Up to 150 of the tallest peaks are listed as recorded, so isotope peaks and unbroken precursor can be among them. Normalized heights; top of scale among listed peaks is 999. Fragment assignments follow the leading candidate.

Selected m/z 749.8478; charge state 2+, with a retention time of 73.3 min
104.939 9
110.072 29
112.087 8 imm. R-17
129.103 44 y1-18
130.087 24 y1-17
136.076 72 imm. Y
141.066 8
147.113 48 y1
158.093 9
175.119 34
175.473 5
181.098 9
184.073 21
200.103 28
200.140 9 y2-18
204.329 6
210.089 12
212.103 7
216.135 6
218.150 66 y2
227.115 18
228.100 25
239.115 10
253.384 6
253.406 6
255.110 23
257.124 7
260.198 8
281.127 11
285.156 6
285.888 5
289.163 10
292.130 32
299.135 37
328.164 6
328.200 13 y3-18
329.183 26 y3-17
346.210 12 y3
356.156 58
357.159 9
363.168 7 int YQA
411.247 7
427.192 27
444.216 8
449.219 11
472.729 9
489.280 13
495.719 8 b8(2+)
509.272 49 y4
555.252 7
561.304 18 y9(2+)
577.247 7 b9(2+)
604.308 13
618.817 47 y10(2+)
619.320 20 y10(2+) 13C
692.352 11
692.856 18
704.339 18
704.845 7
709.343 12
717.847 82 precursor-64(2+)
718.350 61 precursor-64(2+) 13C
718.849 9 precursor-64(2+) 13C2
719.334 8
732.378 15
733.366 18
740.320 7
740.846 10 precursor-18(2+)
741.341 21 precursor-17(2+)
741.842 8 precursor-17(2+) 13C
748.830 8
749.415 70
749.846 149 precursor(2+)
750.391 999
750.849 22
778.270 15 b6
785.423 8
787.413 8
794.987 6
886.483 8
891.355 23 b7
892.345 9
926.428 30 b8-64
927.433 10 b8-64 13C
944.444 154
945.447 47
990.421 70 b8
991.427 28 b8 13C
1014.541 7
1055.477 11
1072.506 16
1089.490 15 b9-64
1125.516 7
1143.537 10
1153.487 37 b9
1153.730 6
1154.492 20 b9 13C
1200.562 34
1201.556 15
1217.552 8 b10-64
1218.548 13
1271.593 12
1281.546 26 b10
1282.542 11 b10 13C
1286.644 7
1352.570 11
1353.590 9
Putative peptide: M[+15.9949]DDREDLVYQAK
ID confidence: secure
Not ruled out: none in contention
Calculated mass: 1497.6770 Da | Precursor mass error: +2.7 ppm | Share of listed intensity explained: 34% | Cleavages seen: 8 of 11 | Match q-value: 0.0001 | Protein: 14-3-3 protein epsilon (Ywhae, P62259) | Taxon: Mus musculus | Precursor neutral mass: 1497.681 Da | Residues whose order the peaks leave open: M1-D2, R4-D6

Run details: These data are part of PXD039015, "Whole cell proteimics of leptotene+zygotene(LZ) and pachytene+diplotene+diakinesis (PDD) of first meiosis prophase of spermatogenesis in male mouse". Sample organism: Mus musculus. The study asks how L-2-hydroxyglutarate made by the testis-specific lactate dehydrogenase C affects centromeres and heterochromatin during male meiosis. This dataset compares whole-cell proteomes of FACS-sorted leptotene/zygotene cells with pachytene/diplotene/diakinesis germ cells from reporter mouse testes, with five to six replicates per stage. Protease used: trypsin. Fragmentation by HCD; spectra measured on Q Exactive Plus.